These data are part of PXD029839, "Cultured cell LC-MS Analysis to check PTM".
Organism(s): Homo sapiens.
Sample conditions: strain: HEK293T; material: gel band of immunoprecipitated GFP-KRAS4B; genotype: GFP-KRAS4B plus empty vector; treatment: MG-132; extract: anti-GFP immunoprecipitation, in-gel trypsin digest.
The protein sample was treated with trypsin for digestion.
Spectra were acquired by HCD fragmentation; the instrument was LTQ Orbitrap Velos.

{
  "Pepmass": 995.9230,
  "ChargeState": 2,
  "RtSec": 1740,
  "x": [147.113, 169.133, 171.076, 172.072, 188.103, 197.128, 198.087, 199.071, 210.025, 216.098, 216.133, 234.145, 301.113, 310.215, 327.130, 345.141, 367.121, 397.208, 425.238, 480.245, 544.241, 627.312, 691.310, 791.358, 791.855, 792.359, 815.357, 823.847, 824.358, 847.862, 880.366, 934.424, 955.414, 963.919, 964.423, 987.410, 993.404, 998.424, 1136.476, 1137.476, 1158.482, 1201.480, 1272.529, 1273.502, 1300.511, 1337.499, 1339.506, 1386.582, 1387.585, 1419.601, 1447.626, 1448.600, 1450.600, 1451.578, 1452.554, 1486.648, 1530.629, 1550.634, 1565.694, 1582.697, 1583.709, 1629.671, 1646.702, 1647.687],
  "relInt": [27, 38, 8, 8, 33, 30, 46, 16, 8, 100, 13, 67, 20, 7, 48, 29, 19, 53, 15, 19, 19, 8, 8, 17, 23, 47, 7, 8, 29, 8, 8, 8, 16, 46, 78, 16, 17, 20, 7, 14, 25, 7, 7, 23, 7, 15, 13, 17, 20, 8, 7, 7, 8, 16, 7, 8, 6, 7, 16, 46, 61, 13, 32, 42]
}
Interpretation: NTEPVLDSDGSYFM(+15.99)YSK with a sodium ion in place of a proton (+21.982 Da); the site is not settled (0.90)
Measured neutral mass: 1989.831 Da
Peaks accounted for:
y1+ 147.113
PV-CO internal 169.133
a2+ 188.103
PV internal 197.128
b2-H2O+ 198.087
b2-NH3+ 199.071
b2+ 216.098
y2-H2O+ 216.133
y2+ 234.145
PVL internal 310.215
b3-H2O+ 327.130
b3+ 345.141
y3+ 397.208
y4-CH4SO+ 480.245
y4+ 544.241
y5-CH4SO+ 627.312
y5+ 691.310
b7+ 791.358
y14-CH4SO++ 791.855
y14-NH3++ 815.357
y14++ 823.847
y8-CH4SO+ 934.424
precursor-CH4SO++ 963.919
precursor-CH4SO++ 13C 964.423
precursor-NH3++ 987.410
b9+ 993.404
y8+ 998.424
b11+ 1137.476
a12+ 1272.529
y11-CH4SO+ 1273.502
b12+ 1300.511
y11+ 1337.499
y12-CH4SO+ 1386.582
y12-CH4SO+ 13C 1387.585
a13+ 1419.601
b13+ 1447.626
y12+ 1450.600
b14-CH4SO+ 1530.629
y14-CH4SO+ 1582.697
y14-CH4SO+ 13C 1583.709
y14-NH3+ 1629.671
y14+ 1646.702